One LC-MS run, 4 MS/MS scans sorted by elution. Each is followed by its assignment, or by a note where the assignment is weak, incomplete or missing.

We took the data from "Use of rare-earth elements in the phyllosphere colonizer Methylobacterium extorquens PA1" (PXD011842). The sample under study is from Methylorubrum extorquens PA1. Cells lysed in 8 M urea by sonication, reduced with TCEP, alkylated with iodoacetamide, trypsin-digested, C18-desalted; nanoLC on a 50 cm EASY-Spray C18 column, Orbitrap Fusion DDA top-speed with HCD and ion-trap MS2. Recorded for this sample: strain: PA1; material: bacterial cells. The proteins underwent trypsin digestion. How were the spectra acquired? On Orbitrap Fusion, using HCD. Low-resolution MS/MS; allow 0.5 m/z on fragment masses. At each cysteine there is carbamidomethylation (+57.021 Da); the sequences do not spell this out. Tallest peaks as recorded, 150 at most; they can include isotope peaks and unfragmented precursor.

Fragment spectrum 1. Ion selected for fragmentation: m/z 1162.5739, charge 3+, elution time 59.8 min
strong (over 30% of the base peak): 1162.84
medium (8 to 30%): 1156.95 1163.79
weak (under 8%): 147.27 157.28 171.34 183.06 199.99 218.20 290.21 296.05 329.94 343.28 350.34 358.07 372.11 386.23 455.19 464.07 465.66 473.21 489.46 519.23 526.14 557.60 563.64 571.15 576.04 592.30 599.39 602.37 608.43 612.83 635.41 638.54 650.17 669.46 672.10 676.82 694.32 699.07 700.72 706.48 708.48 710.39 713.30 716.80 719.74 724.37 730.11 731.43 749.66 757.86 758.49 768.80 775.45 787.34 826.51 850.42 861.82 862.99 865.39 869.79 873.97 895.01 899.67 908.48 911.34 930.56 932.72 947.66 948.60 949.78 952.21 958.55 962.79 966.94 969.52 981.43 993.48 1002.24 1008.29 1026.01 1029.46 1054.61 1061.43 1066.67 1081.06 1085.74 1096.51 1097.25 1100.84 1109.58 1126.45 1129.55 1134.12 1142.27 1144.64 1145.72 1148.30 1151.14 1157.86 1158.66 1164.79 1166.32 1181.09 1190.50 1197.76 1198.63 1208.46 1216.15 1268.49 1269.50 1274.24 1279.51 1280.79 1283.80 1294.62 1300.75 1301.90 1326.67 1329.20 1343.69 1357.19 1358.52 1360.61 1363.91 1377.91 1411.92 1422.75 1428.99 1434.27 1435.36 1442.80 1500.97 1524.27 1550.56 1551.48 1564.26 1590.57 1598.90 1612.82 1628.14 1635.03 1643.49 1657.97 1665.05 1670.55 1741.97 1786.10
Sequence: no reliable match

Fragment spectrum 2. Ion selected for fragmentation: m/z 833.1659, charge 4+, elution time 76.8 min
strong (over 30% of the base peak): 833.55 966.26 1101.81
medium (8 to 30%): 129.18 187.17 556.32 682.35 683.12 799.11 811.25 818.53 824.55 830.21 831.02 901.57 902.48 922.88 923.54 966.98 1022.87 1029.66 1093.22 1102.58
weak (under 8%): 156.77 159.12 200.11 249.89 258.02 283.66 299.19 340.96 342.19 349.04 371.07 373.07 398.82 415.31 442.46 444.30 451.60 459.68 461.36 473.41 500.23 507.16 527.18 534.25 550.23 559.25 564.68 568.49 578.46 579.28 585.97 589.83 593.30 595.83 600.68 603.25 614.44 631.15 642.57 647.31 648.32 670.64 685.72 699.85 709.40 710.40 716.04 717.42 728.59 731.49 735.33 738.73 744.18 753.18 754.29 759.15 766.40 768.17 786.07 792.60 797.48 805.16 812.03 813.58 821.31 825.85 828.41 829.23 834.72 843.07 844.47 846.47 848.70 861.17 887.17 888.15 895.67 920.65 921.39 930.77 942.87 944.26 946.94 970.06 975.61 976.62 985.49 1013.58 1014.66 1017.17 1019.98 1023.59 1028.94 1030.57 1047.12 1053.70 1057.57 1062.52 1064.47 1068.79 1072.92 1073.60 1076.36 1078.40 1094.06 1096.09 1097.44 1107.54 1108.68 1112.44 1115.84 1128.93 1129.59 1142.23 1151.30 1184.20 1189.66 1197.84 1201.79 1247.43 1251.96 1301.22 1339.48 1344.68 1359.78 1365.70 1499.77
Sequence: KVASSEEVAQVGTISAN[Deamidated]GDKEIGEMIAHAMQK
Probability correct: 65%
Close rivals: KVASSEEVAQVGTISANGDKEIGEMIAHAMQ[Deamidated]K - 15%
Peak labels (first sequence): 129.18 y1-H2O, 299.19 b3, 451.60 b9²⁺, 473.41 b5, 614.44 y5, 682.35 y19³⁺, 731.49 b7, 887.17 y16²⁺, 901.57 b9, 902.48 b9 13C, 922.88 y17²⁺ or b19²⁺, 966.26 y18²⁺, 1022.87 y19²⁺, 1029.66 b10, 1030.57 b10 13C, 1101.81 y21²⁺, 1115.84 y10, 1151.30 y22²⁺

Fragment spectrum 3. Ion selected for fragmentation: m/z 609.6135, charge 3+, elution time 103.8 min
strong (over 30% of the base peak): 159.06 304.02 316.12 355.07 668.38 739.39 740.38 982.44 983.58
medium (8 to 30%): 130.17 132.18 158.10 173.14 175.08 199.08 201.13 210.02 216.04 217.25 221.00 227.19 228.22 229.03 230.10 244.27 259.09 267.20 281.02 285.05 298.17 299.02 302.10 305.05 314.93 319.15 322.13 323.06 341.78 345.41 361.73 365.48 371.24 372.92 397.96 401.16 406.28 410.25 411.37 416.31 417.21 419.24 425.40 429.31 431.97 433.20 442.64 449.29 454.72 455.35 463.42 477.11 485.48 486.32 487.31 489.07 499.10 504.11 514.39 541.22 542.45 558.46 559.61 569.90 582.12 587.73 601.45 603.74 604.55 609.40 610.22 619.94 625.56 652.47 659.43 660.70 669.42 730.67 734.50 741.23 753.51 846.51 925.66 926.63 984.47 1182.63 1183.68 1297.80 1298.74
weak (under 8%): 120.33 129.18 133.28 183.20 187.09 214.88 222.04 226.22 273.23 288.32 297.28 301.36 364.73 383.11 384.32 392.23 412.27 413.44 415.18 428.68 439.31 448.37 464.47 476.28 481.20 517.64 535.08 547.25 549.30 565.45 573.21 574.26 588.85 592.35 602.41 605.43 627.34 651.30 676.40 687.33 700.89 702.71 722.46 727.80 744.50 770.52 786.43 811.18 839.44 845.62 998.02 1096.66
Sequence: [Carbamyl]-QGSGSGQSPGHGQRGSGSR
Probability correct: 90%
Peak labels: 158.10 y1-NH3, 175.08 y1, 201.13 a2, 229.03 b2, 298.17 b3-H2O, 316.12 b3, 319.15 y3, 355.07 b4-H2O, 406.28 y4, 415.18 b9²⁺, 463.42 y5, 464.47 y5 13C, 603.74 precursor-H2O³⁺, 627.34 b7-H2O, 727.80 y15²⁺, 786.43 y8-H2O, 1182.63 y12, 1183.68 y12 13C

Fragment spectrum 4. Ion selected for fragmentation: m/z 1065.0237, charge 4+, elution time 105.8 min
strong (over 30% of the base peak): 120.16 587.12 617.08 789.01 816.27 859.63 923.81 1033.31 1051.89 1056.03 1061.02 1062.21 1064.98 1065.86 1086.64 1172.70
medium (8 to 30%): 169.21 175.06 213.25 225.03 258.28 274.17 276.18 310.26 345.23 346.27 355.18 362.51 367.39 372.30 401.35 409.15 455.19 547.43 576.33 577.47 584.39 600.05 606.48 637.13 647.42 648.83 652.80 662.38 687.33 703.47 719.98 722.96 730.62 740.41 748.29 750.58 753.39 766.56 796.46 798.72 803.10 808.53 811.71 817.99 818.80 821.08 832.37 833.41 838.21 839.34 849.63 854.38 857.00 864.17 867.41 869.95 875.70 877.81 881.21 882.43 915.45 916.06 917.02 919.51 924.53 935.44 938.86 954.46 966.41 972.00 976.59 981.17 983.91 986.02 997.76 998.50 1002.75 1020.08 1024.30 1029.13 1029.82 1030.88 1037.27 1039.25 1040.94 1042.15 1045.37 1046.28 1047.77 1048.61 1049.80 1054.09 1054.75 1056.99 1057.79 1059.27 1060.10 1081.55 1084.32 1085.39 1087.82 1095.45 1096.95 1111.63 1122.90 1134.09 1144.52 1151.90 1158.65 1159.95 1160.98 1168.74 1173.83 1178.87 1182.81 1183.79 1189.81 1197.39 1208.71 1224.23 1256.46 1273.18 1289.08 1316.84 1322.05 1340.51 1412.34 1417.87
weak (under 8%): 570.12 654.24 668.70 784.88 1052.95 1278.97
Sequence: VLPVPMM[Oxidation]NIVNGGAHADNPIDFQEFMVMPVGATSLSDAVR via the M+1 peak
Probability correct: 25%
Close rivals: VLPVPMMNIVNGGAHADNPIDFQEFM[Oxidation]VMPVGATSLSDAVR via the M+1 peak - 20%; VLPVPMMNIVNGGAHADNPIDFQEFMVM[Oxidation]PVGATSLSDAVR via the M+1 peak - 20%; VLPVPM[Oxidation]MNIVNGGAHADNPIDFQEFMVMPVGATSLSDAVR via the M+1 peak - 20%
Peak labels (first sequence): 120.16 immonium F, 175.06 y1, 213.25 b2, 274.17 y2, 310.26 b3, 345.23 y3, 409.15 b4, 547.43 y5, 587.12 y12²⁺, 919.51 y9, 923.81 b18²⁺, 976.59 y10, 1029.13 b20²⁺, 1086.64 b21²⁺, 1172.70 y12, 1173.83 y12 13C, 1224.23 b23²⁺